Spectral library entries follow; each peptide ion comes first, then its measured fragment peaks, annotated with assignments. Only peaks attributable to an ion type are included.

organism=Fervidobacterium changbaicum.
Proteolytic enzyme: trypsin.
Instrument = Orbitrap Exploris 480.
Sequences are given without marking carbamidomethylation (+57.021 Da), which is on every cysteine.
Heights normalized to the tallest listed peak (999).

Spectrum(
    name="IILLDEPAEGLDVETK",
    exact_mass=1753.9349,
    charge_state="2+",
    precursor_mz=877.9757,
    mz=np.array([129.102,147.113,199.180,227.176,248.160,340.260,342.203,358.160,471.246,476.273,529.773,583.278,591.298,761.411,961.480,1040.519,1058.533,1169.583,1187.581,1302.615,1415.708,1528.797]),
    abundance=np.array([144,97,781,999,97,407,138,106,180,132,88,118,88,176,85,77,735,105,169,433,152,111]),
    assignment=["y1-18","y1","a2","b2","y2","b3","int LLD","int LDE","int LLDE","y4","y10(2+)","int PAEGLD","y5","y7","y9","y10-18","y10","y11-18","y11","y12","y13","y14"]
)
Match probability: 99%

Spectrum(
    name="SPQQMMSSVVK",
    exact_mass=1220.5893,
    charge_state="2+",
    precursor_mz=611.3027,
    mz=np.array([129.102,130.086,147.112,157.097,185.092,226.118,228.170,229.155,246.182,295.141,313.151,354.176,432.283,441.209,510.255,510.750,519.311,559.277,567.785,650.355,781.394,892.426,909.455,958.418,1020.488,1037.508]),
    abundance=np.array([915,669,839,999,612,622,195,344,468,182,199,212,249,279,233,190,339,199,462,719,834,479,666,145,392,316]),
    assignment=["y1-18","y1-17","y1","a2","b2","int PQ","y2-18","y2-17","y2","b3-18","b3","int PQQ","y4","b4","y9-18(2+)","y9-17(2+)","y5","y10-17(2+)","y10(2+)","y6","y7","y8-17","y8","b9-18","y9-17","y9"]
)
Match probability: 99%

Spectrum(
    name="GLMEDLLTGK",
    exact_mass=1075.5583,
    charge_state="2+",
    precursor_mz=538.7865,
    mz=np.array([129.101,130.086,143.117,147.112,171.112,204.134,215.138,233.095,261.090,305.182,358.161,376.118,489.197,531.346,646.377,757.398,775.413,906.449]),
    abundance=np.array([294,117,999,126,179,152,68,130,98,342,75,135,87,133,238,75,374,337]),
    assignment=["y1-18","y1-17","a2","y1","b2","y2","int LT","int ME-28","int ME","y3","int EDL","int MED","int LMED","y5","y6","y7-18","y7","y8"]
)
Match probability: 99%

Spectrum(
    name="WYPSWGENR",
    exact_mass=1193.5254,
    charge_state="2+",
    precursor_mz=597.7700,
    mz=np.array([136.075,157.097,159.091,175.119,185.092,289.162,322.155,350.148,423.197,475.226,661.301,730.317,748.337,827.382,845.388,1008.452]),
    abundance=np.array([142,64,159,80,80,68,399,23,196,115,159,22,279,37,999,42]),
    assignment=["immonium Y","int PS-28","immonium W","y1","int PS","y2","a2","b2","y7(2+)","y4","y5","y6-18","y6","y7-18","y7","y8"]
)
Match probability: 99%

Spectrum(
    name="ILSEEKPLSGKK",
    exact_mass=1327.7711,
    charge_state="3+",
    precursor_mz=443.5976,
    mz=np.array([129.102,130.086,147.112,173.128,183.112,186.123,189.087,199.180,201.123,217.081,227.175,240.136,258.145,273.155,298.173,315.203,332.229,346.123,419.261,434.763,474.218,483.293,499.287,532.349,542.802,551.808,599.352,608.351,611.390,629.397,757.496,868.526,886.532,1015.576]),
    abundance=np.array([999,151,355,60,90,52,234,680,64,277,191,299,62,51,56,41,59,68,118,73,123,180,107,40,78,654,40,199,99,694,98,49,205,49]),
    assignment=["y1-18","y1-17","y1","int LS-28","int LS-18","int GK","int SE-28","a2","int LS","int SE","b2","int EK-18","int EK","int SGK","int PLS","y6(2+)","y3","int SEE","y4","y8-18(2+)","int SEEK","int PLSGK","b9(2+)","y5","y10-18(2+)","y10(2+)","y11-18(2+)","y11(2+)","y6-18","y6","y7","y8-18","y8","y9"]
)
Match probability: 99%